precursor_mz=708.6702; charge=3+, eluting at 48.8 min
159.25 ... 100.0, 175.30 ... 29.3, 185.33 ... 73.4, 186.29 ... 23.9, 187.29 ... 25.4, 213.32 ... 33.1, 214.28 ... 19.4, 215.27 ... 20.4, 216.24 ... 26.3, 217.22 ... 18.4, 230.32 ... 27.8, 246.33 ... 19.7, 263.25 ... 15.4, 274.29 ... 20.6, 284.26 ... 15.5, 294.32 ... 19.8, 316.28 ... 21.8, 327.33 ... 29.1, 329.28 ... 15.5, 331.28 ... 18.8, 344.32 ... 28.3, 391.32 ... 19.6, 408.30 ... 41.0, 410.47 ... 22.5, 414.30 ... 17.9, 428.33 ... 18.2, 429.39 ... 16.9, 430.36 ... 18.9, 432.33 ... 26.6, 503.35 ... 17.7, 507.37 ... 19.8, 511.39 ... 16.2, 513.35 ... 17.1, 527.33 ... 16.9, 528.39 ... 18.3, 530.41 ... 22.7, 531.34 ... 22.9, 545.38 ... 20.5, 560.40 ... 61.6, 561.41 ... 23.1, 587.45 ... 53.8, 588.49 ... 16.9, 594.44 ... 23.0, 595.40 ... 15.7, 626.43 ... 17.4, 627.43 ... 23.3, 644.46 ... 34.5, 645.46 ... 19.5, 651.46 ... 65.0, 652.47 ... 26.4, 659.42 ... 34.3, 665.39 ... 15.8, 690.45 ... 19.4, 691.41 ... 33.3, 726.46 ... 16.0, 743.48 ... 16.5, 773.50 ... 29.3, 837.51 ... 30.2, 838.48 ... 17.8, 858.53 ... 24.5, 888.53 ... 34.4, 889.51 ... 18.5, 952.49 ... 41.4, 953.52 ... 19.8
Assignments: 294.32 -> y2 +M[Oxidation]K | 408.30 -> y3 +N | 507.37 -> y4 +V | 594.44 -> y5 +S | 651.46 -> y6 +G | 837.51 -> y7 +W | 952.49 -> y8 +D | 691.41 -> y12^2+ | 213.32 -> b2 +IV | 327.33 -> b3 +N | 428.33 -> b4 +T | 743.48 -> b7 +TDV | 391.32 -> y3-17 | 511.39 -> b5-18 | 626.43 -> b6-18 | 627.43 -> b6-17 | 726.46 -> b7-17 | 528.39 -> b10-18^2+ | 185.33 -> a2 | 644.46 -> b6 or b12^2+ | 159.25 -> imm. W | 652.47 -> y6 iso1 | 838.48 -> y7 iso1 | 953.52 -> y8 iso1
Potential peptides:
1. IVNTTDVTDNVDWGSVNM[Oxidation]K [99%]
Mods: oxidation on M18 | Precursor mass error: +2.2 ppm | Matched intensity: 45% | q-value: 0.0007 | From protein: Phosphoenolpyruvate carboxykinase (ATP), glycosomal (P13735) | Protein's organism: Trypanosoma brucei | Residues whose order the peaks leave open: I1-V2, T5-V7, T8-V11, M18-K19

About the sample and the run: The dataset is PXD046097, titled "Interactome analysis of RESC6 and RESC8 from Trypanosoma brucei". Source species: Trypanosoma brucei. Sample conditions: strain: procyclic form 29-13; material: mitochondrial extract; extract: streptavidin pulldown of biotinylated proteins; genotype: parental (no TurboID). Enzyme used for proteolysis: trypsin. Note that the data were acquired on Orbitrap Fusion Lumos with HCD fragmentation. Fragment masses are of low resolution, good to about 0.5 m/z.